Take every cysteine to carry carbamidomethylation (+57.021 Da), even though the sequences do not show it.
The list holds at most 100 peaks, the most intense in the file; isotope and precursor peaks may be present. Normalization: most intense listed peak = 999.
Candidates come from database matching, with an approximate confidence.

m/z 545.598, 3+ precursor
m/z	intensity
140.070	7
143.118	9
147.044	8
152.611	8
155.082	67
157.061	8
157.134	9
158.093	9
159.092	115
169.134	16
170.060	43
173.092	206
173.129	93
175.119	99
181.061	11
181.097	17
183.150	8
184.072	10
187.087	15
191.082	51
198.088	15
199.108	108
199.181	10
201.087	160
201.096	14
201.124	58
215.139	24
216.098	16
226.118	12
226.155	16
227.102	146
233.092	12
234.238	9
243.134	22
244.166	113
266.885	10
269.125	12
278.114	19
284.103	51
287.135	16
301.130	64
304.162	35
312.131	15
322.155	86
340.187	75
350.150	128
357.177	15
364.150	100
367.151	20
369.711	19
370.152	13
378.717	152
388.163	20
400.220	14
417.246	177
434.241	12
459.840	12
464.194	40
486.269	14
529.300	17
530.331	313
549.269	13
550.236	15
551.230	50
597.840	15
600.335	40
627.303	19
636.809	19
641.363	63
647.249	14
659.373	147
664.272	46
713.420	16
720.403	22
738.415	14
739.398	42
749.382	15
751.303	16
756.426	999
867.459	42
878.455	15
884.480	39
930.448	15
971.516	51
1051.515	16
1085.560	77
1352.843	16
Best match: AEYWNSQPEILER, 0.99
Modifications: none
Chemical formula: C73H107N19O24
Monoisotopic mass: 1633.7736 Da
Matched intensity: 79%
Bond coverage: 11 of 12
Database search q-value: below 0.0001
Neutral mass: 1633.772 Da
Stretches of unproven order: A1-E2
Peak labels:
158.093: y1-NH3
159.092: W immonium
173.092: a2
175.119: y1
198.088: int(SQ-H2O)
199.108: int(PE-CO)
201.087: b2
215.139: int(EI-CO)
216.098: int(SQ)
226.118: int(QP)
227.102: int(PE)
243.134: int(EI)
287.135: y2-NH3
301.130: int(WN)
304.162: y2
322.155: int(YW-CO)
340.187: int(PEI)
350.150: int(YW)
364.150: b3
369.711: y6-H2O^2
370.152: int(WNS-H2O)
378.717: y6^2
388.163: int(WNS)
400.220: y3-NH3
417.246: y3
464.194: int(YWN)
530.331: y4
550.236: b4
551.230: int(YWNS)
641.363: y5-H2O
647.249: b5-NH3
659.373: y5
664.272: b5
738.415: y6-H2O
739.398: y6-NH3
751.303: b6
756.426: y6
867.459: y7-NH3
884.480: y7
971.516: y8
1085.560: y9

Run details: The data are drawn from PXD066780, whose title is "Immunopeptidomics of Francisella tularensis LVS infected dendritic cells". The analysis was done without digesting the sample with a protease. The instrument was Q Exactive.